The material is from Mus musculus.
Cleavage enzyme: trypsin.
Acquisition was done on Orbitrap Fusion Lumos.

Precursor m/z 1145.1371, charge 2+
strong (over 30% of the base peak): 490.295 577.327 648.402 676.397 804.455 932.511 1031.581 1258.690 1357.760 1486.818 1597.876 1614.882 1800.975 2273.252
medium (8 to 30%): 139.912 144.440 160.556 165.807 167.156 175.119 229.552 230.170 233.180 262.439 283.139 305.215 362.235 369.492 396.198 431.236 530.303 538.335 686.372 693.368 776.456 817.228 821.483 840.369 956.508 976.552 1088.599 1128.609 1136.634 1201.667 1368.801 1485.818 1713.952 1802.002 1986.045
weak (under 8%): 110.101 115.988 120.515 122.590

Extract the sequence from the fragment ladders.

Given a precursor m/z of 1145.1371 and a charge of 2+, the neutral mass equals 2288.260 Da.

From a start of water plus a proton (19.018), the y ions read from the C-terminal end:
y1 175.119: +156.101 = R
y3 431.236: +256.117 = possibly Q + Q
y4 530.303: +99.067 = V
y5 693.368: +163.065 = Y
y 976.552: +283.184 = a gap, left open
y 1201.667: +225.115 = a gap that could be P + Q
y 1258.690: +57.023 = G
y 1357.760: +99.070 = V
y 1485.818: +128.058 = Q
Final y -> MH+: 803.45 = a gap, left open

From a start of one proton (1.007), the b ions read from the N-terminal end:
b1 362.235: +361.228 = G with the terminal +304.21
b2 490.295: +128.060 = Q
b3 577.327: +87.032 = S
b4 676.397: +99.070 = V
b5 804.455: +128.058 = Q
b6 932.511: +128.056 = Q
b7 1031.581: +99.070 = V
b8 1088.599: +57.018 = G

Reading, N- to C-terminus: (tmtpro)-GQSVQQVG[gap 225.115][gap 283.184]YV[gap 256.117]R (unresolved stretches are given as masses).

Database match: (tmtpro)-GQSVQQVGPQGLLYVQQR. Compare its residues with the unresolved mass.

- PQ: calculated 225.111, observed 225.115
- GLL: calculated 283.190, observed 283.184
- QQ: calculated 256.117, observed 256.117
The whole peptide comes to 2288.256 Da, against 2288.260 measured.

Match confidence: 99%
Annotated peaks: 1258.690: y11, 932.511: b6, 577.327: b3, 804.455: b5, 490.295: b2, 1031.581: b7, 676.397: b4, 1357.760: y12, 648.402: a4, 175.119: y1, 530.303: y4, 693.368: y5, 362.235: b1, 1088.599: b8, 431.236: y3, 305.215: whole tag, 1485.818: y13, 1201.667: y10, 976.552: y8, 776.456: a5, 283.139: internal-GPQ